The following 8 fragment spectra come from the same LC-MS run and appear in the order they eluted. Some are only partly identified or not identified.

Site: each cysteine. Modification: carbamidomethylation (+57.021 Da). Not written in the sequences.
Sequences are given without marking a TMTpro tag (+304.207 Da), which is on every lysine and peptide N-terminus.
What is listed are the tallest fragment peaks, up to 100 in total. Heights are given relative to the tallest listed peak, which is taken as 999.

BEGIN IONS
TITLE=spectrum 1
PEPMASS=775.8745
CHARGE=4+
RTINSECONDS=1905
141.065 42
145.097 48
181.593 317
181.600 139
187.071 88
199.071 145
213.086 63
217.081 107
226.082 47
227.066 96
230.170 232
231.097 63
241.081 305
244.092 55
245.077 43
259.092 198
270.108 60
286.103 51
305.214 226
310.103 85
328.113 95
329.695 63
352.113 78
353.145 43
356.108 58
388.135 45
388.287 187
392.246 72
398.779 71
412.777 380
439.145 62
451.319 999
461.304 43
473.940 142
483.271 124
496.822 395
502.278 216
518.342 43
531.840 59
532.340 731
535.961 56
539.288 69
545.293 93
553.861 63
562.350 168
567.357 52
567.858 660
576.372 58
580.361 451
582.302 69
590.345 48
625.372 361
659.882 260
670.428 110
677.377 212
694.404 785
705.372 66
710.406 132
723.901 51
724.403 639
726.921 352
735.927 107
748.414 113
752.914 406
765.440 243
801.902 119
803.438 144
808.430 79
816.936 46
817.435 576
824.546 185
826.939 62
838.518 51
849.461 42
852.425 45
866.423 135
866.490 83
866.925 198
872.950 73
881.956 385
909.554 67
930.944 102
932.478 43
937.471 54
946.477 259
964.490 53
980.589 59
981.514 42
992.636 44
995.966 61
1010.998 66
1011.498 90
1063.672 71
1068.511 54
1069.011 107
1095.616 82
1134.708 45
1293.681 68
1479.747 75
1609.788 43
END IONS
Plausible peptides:
* SKPAAADS(ph)EGEEEEDTANEK picked at isotope +1 (near certain, 99%)
Calculated monoisotopic mass: 3098.4750 Da
Matched peaks:
187.071 int(AD)
199.071 int(DT-H2O)
217.081 int(DT)
226.082 int(NE-H2O)
227.066 int(ED-H2O)
231.097 int(EE-CO)
241.081 int(EE-H2O)
244.092 int(NE)
245.077 int(ED)
259.092 int(EE)
305.214 cleaved tag
388.135 int(EEE)
392.246 b1
412.777 b2 2+
451.319 y1
461.304 b3 2+
496.822 b4 2+
532.340 b5 2+
562.350 y2-H2O
567.858 b6 2+
580.361 y2
625.372 b7 2+
659.882 b8-H3PO4 2+
677.377 y3-NH3
694.404 y3
724.403 b9-H3PO4 2+
748.414 y4-NH3
752.914 b10-H3PO4 2+
765.440 y4
801.902 b10 2+
817.435 b11-H3PO4 2+
824.546 b2
849.461 y5-NH3
866.423 b11 2+
866.490 y5
866.925 b11 2+ iso1
881.956 b12-H3PO4 2+
930.944 b12 2+
946.477 b13-H3PO4 2+
964.490 y6-NH3
981.514 y6
992.636 b4
1010.998 b14-H3PO4 2+
1011.498 b14-H3PO4 2+ iso1
1063.672 b5
1068.511 b15-H3PO4 2+
1069.011 b15-H3PO4 2+ iso1
1134.708 b6

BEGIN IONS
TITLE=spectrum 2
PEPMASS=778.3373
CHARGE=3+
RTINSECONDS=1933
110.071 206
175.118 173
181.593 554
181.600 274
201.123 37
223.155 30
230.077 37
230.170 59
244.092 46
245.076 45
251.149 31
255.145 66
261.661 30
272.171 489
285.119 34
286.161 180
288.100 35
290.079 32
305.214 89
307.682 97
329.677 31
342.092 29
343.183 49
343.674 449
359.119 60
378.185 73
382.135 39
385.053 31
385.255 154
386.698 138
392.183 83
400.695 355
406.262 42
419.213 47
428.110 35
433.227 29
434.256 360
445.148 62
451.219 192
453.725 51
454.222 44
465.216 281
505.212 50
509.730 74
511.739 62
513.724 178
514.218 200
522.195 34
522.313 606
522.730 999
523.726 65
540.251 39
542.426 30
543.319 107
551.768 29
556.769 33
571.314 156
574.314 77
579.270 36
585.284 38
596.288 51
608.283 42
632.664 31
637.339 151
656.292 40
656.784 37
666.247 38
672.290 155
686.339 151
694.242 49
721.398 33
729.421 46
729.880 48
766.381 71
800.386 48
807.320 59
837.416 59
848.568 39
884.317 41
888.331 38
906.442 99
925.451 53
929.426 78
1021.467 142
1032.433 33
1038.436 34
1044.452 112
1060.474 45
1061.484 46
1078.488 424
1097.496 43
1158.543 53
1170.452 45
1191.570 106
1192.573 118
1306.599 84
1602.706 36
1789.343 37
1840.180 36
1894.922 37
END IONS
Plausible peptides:
* EHDNEDLGDS(ph)AEN(deam)HLPR (very likely, 90%)
Calculated monoisotopic mass: 2331.9930 Da
Precursor mass error: -1.2 ppm
Matched peaks:
110.071 immonium H
175.118 y1
223.155 int(HL-CO)
230.077 int(DN)
244.092 int(NE)
245.076 int(ED)
251.149 int(HL)
255.145 y2-NH3
261.661 y4 2+
272.171 y2
286.161 b2 2+
305.214 cleaved tag
343.674 b3 2+
359.119 int(DNE)
382.135 int(EN(deam)H)
385.255 y3
392.183 b4-NH3 2+
400.695 b4 2+
406.262 a1
419.213 y7 2+
434.256 b1
453.725 y8-H3PO4 2+
465.216 b5 2+
513.724 b6-H2O 2+
514.218 b6-NH3 2+
522.313 y4
522.730 b6 2+
543.319 a2
571.314 b2
579.270 b7 2+
596.288 y11-H3PO4 2+
637.339 y5
656.292 b9-H2O 2+
656.784 b9-NH3 2+
686.339 b3
766.381 y6
800.386 b4
837.416 y7
906.442 y8-H3PO4
929.426 b5
1021.467 y9-H3PO4
1044.452 b6
1078.488 y10-H3PO4
1191.570 y11-H3PO4
1192.573 y11-H3PO4 iso1
1306.599 y12-H3PO4

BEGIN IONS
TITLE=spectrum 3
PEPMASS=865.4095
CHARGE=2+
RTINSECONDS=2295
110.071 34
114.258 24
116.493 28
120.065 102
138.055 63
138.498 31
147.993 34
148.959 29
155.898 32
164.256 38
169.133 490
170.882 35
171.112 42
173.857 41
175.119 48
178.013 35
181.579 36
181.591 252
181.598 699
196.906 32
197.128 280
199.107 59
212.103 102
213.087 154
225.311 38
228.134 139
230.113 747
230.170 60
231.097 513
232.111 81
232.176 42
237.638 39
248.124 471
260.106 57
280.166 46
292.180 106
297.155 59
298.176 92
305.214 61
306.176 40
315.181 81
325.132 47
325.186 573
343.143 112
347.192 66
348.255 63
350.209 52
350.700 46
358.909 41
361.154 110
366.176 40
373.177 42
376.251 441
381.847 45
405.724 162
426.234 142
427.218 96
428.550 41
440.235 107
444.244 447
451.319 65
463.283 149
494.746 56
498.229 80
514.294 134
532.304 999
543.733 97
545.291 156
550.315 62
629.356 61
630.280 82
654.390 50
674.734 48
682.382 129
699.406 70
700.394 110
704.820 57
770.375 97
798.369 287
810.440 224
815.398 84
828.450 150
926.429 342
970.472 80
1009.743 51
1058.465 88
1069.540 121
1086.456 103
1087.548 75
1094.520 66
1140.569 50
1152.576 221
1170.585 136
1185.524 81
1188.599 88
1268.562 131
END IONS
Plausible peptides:
* ASS(ph)PAQCVTPVQT (near certain, 99%)
Calculated monoisotopic mass: 1728.8078 Da
Precursor mass error: -2.0 ppm
Specificity: one end was not made by the enzyme
Matched peaks:
120.065 y1
169.133 int(PV-CO)
171.112 int(TP-CO)
197.128 int(PV)
199.107 int(TP)
228.134 int(VQ)
230.113 y2-H2O
231.097 y2-NH3
232.111 int(CV-CO)
248.124 y2
260.106 int(CV)
280.166 int(VTP-H2O)
297.155 int(PAQ)
298.176 int(VTP)
305.214 cleaved tag
325.186 int(PVQ)
343.143 int(CVT-H2O)
347.192 y3
348.255 a1
361.154 int(CVT)
376.251 b1
426.234 y4-H2O
427.218 y4-NH3
444.244 y4
463.283 b2
532.304 b3-H3PO4
545.291 y5
629.356 b4-H3PO4
630.280 b3
700.394 b5-H3PO4
770.375 a5
798.369 b5
828.450 b6-H3PO4
926.429 b6
1058.465 a7
1086.456 b7
1087.548 b8-H3PO4
1185.524 b8
1188.599 b9-H3PO4
1268.562 b9-H2O

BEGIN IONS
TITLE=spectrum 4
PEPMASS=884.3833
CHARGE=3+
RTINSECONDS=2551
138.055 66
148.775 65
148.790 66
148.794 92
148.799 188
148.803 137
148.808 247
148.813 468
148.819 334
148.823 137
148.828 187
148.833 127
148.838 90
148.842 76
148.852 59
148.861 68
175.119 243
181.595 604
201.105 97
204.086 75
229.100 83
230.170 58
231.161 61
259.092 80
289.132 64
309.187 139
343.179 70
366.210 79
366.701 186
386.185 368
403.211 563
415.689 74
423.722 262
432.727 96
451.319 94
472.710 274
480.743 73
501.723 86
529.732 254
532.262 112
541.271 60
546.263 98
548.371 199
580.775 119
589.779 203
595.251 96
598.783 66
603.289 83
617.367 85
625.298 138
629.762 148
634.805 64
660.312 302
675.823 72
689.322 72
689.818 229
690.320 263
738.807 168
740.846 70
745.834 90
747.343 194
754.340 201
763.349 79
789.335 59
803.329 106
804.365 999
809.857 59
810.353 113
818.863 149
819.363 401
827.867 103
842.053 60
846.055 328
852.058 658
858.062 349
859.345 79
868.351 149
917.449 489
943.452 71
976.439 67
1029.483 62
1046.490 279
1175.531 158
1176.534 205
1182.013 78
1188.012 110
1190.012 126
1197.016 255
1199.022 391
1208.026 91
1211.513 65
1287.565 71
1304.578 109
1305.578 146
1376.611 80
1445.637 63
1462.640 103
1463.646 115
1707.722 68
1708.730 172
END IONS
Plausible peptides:
* RS(ph)SNN(deam)GGMSAEEEIGSGAEPMR (toss-up, 60%)
* RS(ph)SN(deam)NGGMSAEEEIGSGAEPMR (long shot, 25%)
Matched peaks, assuming the first:
175.119 y1
201.105 int(PM-CO)
229.100 int(PM)
231.161 b1 2+
259.092 int(EE)
289.132 y2-NH3
309.187 b3-H3PO4 2+
366.210 b4-H3PO4 2+
386.185 y3-NH3
403.211 y3
423.722 b5-H3PO4 2+
472.710 b5 2+
480.743 b7-H3PO4 2+
529.732 b7 2+
546.263 b8-H3PO4 2+
589.779 b9-H3PO4 2+
595.251 b8 2+
603.289 y5
617.367 b3-H3PO4
625.298 b10-H3PO4 2+
629.762 b9-H2O 2+
660.312 y6
689.818 b11-H3PO4 2+
690.320 b11-H3PO4 2+ iso1
738.807 b11 2+
747.343 y7
754.340 b12-H3PO4 2+
803.329 b12 2+
804.365 y8
818.863 b13-H3PO4 2+
917.449 y9
1046.490 y10
1175.531 y11
1176.534 y11 iso1
1304.578 y12
1305.578 y12 iso1
1462.640 y14
1463.646 y14 iso1
1707.722 y17

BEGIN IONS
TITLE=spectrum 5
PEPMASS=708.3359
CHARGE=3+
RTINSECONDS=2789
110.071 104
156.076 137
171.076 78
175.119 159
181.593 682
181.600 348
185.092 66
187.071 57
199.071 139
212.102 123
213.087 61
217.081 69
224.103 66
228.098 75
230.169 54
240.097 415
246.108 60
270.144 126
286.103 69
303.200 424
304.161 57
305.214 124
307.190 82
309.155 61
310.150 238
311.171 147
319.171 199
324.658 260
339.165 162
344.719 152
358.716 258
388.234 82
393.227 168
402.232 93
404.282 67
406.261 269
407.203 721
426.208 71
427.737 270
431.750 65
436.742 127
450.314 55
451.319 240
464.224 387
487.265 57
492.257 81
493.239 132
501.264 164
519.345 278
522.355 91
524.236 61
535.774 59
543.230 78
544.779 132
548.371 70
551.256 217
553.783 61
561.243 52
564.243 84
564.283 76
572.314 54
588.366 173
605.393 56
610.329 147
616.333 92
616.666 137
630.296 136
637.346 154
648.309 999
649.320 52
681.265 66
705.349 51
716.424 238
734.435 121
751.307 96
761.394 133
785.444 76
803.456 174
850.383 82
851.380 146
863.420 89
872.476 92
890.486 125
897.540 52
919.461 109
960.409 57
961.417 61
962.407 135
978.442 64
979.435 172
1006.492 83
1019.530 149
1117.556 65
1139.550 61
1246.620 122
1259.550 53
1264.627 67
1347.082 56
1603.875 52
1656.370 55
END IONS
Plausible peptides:
* TLSQS(ph)SESGTLPSGPPGH (likely, 65%)
* TLS(ph)QSSESGTLPSGPPGH (long shot, 30%)
Same sequence; the site is what is uncertain.
Matched peaks, assuming the first:
110.071 immonium H
156.076 y1
228.098 int(SGT-H2O)
246.108 int(SGT)
305.214 cleaved tag
309.155 int(GPPG)
310.150 y3
324.658 y7 2+
339.165 int(PSGP)
406.261 b1
407.203 y4
464.224 y5
493.239 int(PSGPPG)
519.345 b2
551.256 y6
588.366 b3-H2O
630.296 y7-H2O
648.309 y7
716.424 b4-H2O
734.435 b4
761.394 y8
803.456 b5-H3PO4
890.486 b6-H3PO4
919.461 y10
1006.492 y11
1019.530 b7-H3PO4
1264.627 b10-H3PO4

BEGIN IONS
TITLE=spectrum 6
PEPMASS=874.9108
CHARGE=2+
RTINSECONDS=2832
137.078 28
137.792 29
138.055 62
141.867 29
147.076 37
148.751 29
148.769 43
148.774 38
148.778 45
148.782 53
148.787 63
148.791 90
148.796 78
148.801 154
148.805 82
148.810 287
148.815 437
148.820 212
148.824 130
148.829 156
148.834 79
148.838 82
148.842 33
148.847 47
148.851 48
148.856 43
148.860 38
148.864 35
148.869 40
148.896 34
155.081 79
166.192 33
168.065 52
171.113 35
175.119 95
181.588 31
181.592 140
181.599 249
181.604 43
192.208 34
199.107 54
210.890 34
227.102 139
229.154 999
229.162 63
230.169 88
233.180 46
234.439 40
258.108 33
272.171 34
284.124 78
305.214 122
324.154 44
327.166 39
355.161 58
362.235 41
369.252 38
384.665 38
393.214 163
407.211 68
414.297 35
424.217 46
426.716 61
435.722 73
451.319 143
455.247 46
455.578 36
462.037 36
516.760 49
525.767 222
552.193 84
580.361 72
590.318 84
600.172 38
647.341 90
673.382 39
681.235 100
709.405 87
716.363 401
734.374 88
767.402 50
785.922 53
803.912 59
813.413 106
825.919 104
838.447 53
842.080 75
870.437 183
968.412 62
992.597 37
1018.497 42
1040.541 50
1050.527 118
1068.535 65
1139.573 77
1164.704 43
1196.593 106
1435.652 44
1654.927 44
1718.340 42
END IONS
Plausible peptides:
* GGGGGGS(ph)PGPTAGPEPL (near certain, 99%)
Calculated monoisotopic mass: 1747.8103 Da
Precursor mass error: -1.9 ppm
Specificity: one end was not made by the enzyme
Matched peaks:
229.154 y2
284.124 int(GPE)
305.214 cleaved tag
324.154 int(PEP)
327.166 int(GPTA)
355.161 int(AGPE)
362.235 b1
424.217 int(PGPTA)
455.247 y4
590.318 b5
647.341 b6
716.363 b7-H3PO4
813.413 b8-H3PO4
825.919 prec-H3PO4 2+
870.437 b9-H3PO4
968.412 b9
1068.535 b11-H3PO4
1139.573 b12-H3PO4
1196.593 b13-H3PO4

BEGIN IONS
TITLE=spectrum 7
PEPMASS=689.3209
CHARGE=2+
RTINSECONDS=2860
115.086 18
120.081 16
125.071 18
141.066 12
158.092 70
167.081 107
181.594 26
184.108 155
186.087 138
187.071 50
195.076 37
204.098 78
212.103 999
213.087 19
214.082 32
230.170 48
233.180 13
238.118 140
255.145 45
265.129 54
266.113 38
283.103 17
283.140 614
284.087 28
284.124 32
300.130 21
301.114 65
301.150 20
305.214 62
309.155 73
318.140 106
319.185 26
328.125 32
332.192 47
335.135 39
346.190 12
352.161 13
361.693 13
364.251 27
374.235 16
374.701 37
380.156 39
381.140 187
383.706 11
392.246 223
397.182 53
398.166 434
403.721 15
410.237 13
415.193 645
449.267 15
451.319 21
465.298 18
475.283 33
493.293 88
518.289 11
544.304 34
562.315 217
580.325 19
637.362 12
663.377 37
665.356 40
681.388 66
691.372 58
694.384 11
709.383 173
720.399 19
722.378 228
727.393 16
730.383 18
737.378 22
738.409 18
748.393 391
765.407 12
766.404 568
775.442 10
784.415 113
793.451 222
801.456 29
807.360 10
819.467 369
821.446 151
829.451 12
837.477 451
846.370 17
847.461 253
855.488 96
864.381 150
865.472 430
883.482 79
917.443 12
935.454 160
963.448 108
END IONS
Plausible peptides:
* STS(ph)FGVPNAN (near certain, 99%)
Calculated monoisotopic mass: 1376.6298 Da
Precursor mass error: -1.9 ppm
Specificity: one end was not made by the enzyme
Matched peaks:
120.081 immonium F
186.087 y2-H2O
187.071 y2-NH3
204.098 y2
283.140 int(PNA)
300.130 y3-H2O
301.114 y3-NH3
305.214 cleaved tag
318.140 y3
364.251 a1
392.246 b1
397.182 y4-H2O
398.166 y4-NH3
415.193 y4
465.298 a2
475.283 b2-H2O
493.293 b2
562.315 b3-H3PO4
709.383 b4-H3PO4
766.404 b5-H3PO4
807.360 b4
846.370 b5-H2O
864.381 b5
865.472 b6-H3PO4
935.454 a6
963.448 b6

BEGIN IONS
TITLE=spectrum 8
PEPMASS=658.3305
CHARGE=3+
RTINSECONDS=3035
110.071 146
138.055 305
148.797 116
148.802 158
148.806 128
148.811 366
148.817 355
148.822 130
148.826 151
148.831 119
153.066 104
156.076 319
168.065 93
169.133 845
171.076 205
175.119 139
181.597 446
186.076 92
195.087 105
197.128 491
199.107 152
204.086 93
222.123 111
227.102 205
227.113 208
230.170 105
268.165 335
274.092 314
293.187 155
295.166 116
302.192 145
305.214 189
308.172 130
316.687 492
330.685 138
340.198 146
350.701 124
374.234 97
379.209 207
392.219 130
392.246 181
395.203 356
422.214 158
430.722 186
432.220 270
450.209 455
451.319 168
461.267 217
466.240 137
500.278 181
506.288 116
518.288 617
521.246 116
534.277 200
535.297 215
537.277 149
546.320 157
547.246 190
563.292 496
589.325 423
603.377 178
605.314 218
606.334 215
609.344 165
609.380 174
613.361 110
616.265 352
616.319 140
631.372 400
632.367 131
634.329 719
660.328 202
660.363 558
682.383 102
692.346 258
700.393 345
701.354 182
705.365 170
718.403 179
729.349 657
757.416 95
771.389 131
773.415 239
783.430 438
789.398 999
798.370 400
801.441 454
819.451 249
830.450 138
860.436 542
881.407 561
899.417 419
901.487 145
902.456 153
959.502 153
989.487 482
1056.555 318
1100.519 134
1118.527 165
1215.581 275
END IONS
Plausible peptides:
* SS(ph)GLSTPVAPSAGHLAH (very likely, 95%)
Calculated monoisotopic mass: 1971.9740 Da
Precursor mass error: -2.2 ppm
Specificity: one end was not made by the enzyme
Matched peaks:
110.071 immonium H
156.076 y1
227.113 y2
268.165 int(PVA)
305.214 cleaved tag
308.172 int(GHL)
340.198 y3
379.209 int(AGHL)
392.246 b1
395.203 y8 2+
430.722 y9 2+
450.209 int(PSAGH)
461.267 b2-H3PO4
518.288 b3-H3PO4
534.277 y5
563.292 int(PSAGHL)
605.314 y6
616.265 b3
631.372 b4-H3PO4
692.346 y7
701.354 a4
718.403 b5-H3PO4
729.349 b4
771.389 y8-H2O
789.398 y8
798.370 b5-H2O
819.451 b6-H3PO4
860.436 y9
899.417 b6-H2O
959.502 y10
1056.555 y11

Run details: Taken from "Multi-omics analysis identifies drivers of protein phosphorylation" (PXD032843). The sample analysed here came from Mus musculus. Experimental condition: strain: Collaborative Cross strains (mixed in multiplex); material: heart; treatment: fasted 6 hours; extract: Fe-NTA phosphopeptide enrichment; multiplexed samples: male and female mice of 58 Collaborative Cross strains plus pooled reference. Cleaved with trypsin. MS2 fragmentation method: HCD.